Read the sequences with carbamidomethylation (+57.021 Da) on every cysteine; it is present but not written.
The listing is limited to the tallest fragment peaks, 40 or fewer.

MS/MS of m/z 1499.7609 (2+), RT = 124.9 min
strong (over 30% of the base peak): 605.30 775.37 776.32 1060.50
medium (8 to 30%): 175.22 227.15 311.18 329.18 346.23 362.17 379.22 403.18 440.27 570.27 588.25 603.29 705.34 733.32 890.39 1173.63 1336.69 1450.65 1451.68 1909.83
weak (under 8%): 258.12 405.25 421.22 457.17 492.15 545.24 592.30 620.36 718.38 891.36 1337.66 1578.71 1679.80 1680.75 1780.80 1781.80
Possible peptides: {"KAEQYLLENETTKNYLGIDGIPEFGR": 0.99}
PTMs: none
Formula: C134H208N34O44
Monoisotopic mass: 2997.5084 Da
Precursor error: -0.4 ppm
Share of listed intensity explained: 88%
Protein: Aspartate aminotransferase (aspC, P00509)
Neutral mass: 2997.507 Da
Residues the ladder does not order: K1-E3, L7-N9, G17-I18, P22-E23, F24-G25
Peak identities: 175.22: y1 | 311.18: b3-H2O | 329.18: b3 | 362.17: y3-NH3 | 379.22: y3 | 440.27: b4-NH3 | 457.17: b4 | 588.25: y5-NH3 | 592.30: a5 | 603.29: b5-NH3 | 605.30: y5 | 620.36: b5 | 705.34: a6 | 718.38: y6 | 733.32: b6 | 775.37: y7 | 776.32: y7 M+1 | 890.39: y8 | 891.36: y8 M+1 | 1060.50: y10 | 1173.63: y11 | 1336.69: y12 | 1337.66: y12 M+1 | 1450.65: y13 | 1451.68: y13 M+1 | 1578.71: y14 | 1679.80: y15 | 1680.75: y15 M+1 | 1780.80: y16 | 1781.80: y16 M+1 | 1909.83: y17

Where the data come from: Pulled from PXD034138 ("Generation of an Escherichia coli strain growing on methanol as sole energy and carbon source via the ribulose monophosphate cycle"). Source species: Escherichia coli. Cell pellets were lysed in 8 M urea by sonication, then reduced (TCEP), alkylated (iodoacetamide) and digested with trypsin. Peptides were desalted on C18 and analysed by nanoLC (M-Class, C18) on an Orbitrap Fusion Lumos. Conditions of this sample: material: cells. Peptides were produced with trypsin as the protease. The spectra were recorded on Orbitrap Fusion Lumos. Fragment m/z values are accurate only to about 0.5.